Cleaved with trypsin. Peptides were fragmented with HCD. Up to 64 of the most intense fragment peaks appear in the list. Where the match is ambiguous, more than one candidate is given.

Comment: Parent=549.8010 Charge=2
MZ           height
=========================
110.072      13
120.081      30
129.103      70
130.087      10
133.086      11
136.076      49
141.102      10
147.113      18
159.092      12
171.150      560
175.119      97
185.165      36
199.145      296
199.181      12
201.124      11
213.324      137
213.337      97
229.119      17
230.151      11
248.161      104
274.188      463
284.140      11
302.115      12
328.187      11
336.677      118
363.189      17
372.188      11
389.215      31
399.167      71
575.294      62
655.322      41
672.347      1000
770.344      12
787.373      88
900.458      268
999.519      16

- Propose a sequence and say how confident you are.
  1. VVLDPWDVR | 99%

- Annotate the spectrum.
  175.119 (y1+), 274.188 (y2+), 389.215 (y3+), 575.294 (y4+), 672.347 (y5+), 336.677 (y5++), 787.373 (y6+), 900.458 (y7+), 999.519 (y8+), 199.145 (b2+), 372.188 (y3-NH3+), 655.322 (y5-NH3+), 770.344 (y6-NH3+), 171.150 (a2+), 201.124 (internal-LD-CO), 229.119 (internal-LD), 284.140 (internal-PW), 302.115 (internal-WD), 328.187 (internal-VLD), 399.167 (internal-DPW), 159.092 (W immonium)

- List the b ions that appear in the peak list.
  b2.